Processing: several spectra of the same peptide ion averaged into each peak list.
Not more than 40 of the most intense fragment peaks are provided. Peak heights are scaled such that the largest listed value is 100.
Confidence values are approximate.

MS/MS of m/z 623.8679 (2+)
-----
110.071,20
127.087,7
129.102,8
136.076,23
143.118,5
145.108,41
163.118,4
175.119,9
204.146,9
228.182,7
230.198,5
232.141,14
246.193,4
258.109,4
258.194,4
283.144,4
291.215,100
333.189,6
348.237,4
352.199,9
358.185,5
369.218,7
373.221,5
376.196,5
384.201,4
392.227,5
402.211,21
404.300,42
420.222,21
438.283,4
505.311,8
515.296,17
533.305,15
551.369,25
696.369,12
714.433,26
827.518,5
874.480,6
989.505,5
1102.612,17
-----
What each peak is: y1 +K[+144.1021] = 291.22; y2 +L = 404.30; y3 +F = 551.37; y4 +Y = 714.43; y5 +I = 827.52; b1 +[+144.1021]-S = 232.14; b2 +T = 333.19; b3 +S = 420.22; b4 +I = 533.31; b5 +Y = 696.37; b3-H2O = 402.21; b4-H2O = 515.30; a1 = 204.15; a3 = 392.23; a4 = 505.31; imm(Y) = 136.08; tag ion = 145.11
Best hit: [+144.1021]-STSIYFLK[+144.1021]
Certainty: 99%
Elemental formula: C54[13C]6H95N11[15N]2O15; Bonds covered: 7 of 7

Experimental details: The sample comes from Plasmodium falciparum. Fragmentation used: HCD.